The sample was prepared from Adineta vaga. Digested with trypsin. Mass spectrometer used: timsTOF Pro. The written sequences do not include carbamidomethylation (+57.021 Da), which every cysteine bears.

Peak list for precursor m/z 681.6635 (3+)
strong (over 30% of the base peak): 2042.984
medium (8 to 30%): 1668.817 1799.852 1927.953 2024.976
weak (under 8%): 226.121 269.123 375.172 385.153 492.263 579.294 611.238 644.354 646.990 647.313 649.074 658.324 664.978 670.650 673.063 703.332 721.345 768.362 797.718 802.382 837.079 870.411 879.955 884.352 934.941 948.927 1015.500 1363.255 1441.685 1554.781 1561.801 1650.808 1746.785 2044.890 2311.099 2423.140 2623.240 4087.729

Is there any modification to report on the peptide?
No modification to report.

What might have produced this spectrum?
DKMNLERPEAGYFSMVR
P(correct): 99%
Other possibilities: none

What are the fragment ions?
226.121: b2-H2O, 375.172: b3, 492.263: y4, 721.345: y12^2, 802.382: y6, 870.411: b7-NH3, 934.941: b16^2, 1441.685: y12, 1554.781: y13, 1650.808: y14-H2O, 1668.817: y14, 1799.852: y15, 1927.953: y16, 2042.984: p

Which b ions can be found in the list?
b3 and b16.

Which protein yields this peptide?
Calponin-homology (CH) domain-containing protein (JYZ213_LOCUS43469, A0A815T2P1, Adineta steineri), residues 761 to 777; number of other genes with the same peptide: 3.